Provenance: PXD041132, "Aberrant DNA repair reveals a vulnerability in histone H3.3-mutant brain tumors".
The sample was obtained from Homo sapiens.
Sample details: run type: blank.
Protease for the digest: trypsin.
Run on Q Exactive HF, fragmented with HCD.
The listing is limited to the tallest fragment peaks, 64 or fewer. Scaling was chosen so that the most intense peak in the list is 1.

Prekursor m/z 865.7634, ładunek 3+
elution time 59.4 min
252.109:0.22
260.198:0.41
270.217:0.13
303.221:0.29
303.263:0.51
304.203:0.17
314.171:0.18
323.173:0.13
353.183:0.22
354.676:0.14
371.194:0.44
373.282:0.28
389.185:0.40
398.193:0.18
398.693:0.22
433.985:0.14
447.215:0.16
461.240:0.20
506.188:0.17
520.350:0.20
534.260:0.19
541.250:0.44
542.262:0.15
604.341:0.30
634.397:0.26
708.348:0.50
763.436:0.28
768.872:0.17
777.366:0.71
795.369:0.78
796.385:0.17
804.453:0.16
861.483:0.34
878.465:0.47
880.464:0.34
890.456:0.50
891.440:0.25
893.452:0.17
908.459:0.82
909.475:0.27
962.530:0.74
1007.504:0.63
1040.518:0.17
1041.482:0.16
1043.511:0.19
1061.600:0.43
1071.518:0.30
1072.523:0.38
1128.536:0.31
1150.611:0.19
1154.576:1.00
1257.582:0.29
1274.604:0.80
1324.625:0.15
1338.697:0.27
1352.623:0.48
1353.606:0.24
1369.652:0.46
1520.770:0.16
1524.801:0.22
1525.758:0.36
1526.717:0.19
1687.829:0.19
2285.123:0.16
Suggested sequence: HNGTGGK(prop)SIYGEK(prop)FEDENFILK
ID confidence: 0.90
Molecular formula: C117H175N29O38 | Precursor error: +1.2 ppm | Matched intensity: 56% | Cleavages seen: 15 of 21 | From protein: Peptidyl-prolyl cis-trans isomerase A (PPIA, P62937) | Position in protein: 70-91 | Species: Homo sapiens
Annotation: 252.109 b2; 260.198 y2; 314.171 internal EK(prop); 353.183 internal GEK(prop)-H2O; 354.676 b7++; 371.194 internal GEK(prop); 373.282 y3; 389.185 b8-H2O++; 398.193 b8++; 461.240 internal EK(prop)F; 506.188 internal DENF; 520.350 y4; 534.260 internal YGEK(prop); 634.397 y5; 708.348 b7; 763.436 y6; 777.366 b8-H2O; 795.369 b8; 878.465 y7; 880.464 a9; 890.456 b9-H2O; 891.440 b9-NH3; 908.459 b9; 1007.504 y8; 1071.518 b10; 1072.523 b10 isotope; 1128.536 b11; 1154.576 y9; 1257.582 b12; 1338.697 y10; 1687.829 y13